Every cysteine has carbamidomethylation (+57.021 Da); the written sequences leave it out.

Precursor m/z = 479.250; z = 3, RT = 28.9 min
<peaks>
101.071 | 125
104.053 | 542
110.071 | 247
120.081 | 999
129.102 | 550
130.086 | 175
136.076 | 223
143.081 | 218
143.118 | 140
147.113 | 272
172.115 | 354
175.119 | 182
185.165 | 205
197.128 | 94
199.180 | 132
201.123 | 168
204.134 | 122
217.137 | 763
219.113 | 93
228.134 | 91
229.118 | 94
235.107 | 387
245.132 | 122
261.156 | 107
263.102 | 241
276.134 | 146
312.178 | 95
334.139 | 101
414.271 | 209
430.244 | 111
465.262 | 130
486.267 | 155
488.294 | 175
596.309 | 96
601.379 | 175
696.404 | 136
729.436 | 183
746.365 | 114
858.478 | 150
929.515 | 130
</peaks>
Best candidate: MLDFAEQLNARK
Confidence: 0.99
Alternatives: none
Chemical formula: C62H102N18O19S
Calculated mass: 1434.7289 Da
Backbone bonds with an ion: 7 of 11
Protein match: Quinolinate synthase (nadA, B6EGK6)
Residues: 338-349
Species: Aliivibrio salmonicida
Observed mass: 1434.728 Da
Stretches of unproven order: M1-L2, D3-F4, N9-R11
Assignments:
<peaks>
101.071 | 125 "immonium Q"
104.053 | 542 "immonium M"
110.071 | 247 "?"
120.081 | 999 "immonium F"
129.102 | 550 "y1-H2O"
130.086 | 175 "y1-NH3"
136.076 | 223 "?"
143.081 | 218 "?"
143.118 | 140 "?"
147.113 | 272 "y1"
172.115 | 354 "?"
175.119 | 182 "?"
185.165 | 205 "?"
197.128 | 94 "?"
199.180 | 132 "?"
201.123 | 168 "int. LD-CO"
204.134 | 122 "?"
217.137 | 763 "a2"
219.113 | 93 "int. FA"
228.134 | 91 "int. LN"
229.118 | 94 "int. LD"
235.107 | 387 "int. DF-CO"
245.132 | 122 "b2"
261.156 | 107 "?"
263.102 | 241 "int. DF"
276.134 | 146 "?"
312.178 | 95 "?"
334.139 | 101 "int. DFA"
414.271 | 209 "?"
430.244 | 111 "?"
465.262 | 130 "y8++"
486.267 | 155 "?"
488.294 | 175 "y4"
596.309 | 96 "y10++"
601.379 | 175 "y5"
696.404 | 136 "?"
729.436 | 183 "y6"
746.365 | 114 "?"
858.478 | 150 "y7"
929.515 | 130 "y8"
</peaks>

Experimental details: The sample was prepared from Aliivibrio salmonicida LFI1238. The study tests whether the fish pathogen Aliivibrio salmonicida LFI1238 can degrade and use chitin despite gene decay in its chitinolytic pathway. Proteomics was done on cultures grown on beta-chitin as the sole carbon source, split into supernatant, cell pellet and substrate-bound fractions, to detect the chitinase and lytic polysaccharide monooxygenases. Sample conditions: strain: LFI1238; medium: minimal medium with 1% beta-chitin as sole carbon source; time: mid-exponential phase. Digestion: trypsin. The fragmentation method was HCD, and the measurements were made on Q Exactive.